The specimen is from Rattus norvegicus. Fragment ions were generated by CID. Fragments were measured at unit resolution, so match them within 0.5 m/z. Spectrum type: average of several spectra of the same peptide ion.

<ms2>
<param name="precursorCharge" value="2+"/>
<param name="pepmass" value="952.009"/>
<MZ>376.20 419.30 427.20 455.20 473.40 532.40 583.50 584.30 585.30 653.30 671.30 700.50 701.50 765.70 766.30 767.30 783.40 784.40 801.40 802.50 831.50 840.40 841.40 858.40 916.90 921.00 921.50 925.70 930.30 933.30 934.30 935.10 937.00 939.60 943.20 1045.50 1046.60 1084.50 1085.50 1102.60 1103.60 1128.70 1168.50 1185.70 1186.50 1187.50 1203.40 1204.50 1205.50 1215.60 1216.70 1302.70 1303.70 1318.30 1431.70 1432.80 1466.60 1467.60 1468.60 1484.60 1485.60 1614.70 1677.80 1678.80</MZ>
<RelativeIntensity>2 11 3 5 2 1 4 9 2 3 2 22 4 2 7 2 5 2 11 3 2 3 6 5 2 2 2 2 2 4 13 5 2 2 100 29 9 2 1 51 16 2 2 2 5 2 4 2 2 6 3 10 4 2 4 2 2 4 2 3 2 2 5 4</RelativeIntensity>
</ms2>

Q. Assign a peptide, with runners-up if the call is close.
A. QPFVESLGPFTPAIFPR
Chance of being right: 99%

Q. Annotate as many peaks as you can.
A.
y3 419.30
b4-NH3 455.20
b5-NH3 584.30
b6-NH3 671.30
y6 700.50
y6 13C 701.50
b7 or y7 801.40
b8-H2O 840.40
b8-NH3 841.40
b8 858.40
precursor-H2O^2 943.20
y9 1045.50
y9 13C 1046.60
y10 1102.60
y10 13C 1103.60
b11-H2O 1185.70
b11-NH3 1186.50
b11-NH3 13C 1187.50
y11 1215.60
y11 13C 1216.70
y12 1302.70
y12 13C 1303.70
y13 1431.70
y13 13C 1432.80
b14-H2O 1466.60
y15 1677.80
y15 13C 1678.80

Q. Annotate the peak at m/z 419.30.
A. m/z 419.30 corresponds to y3, i.e. the last 3 residues (FPR), charge 1+.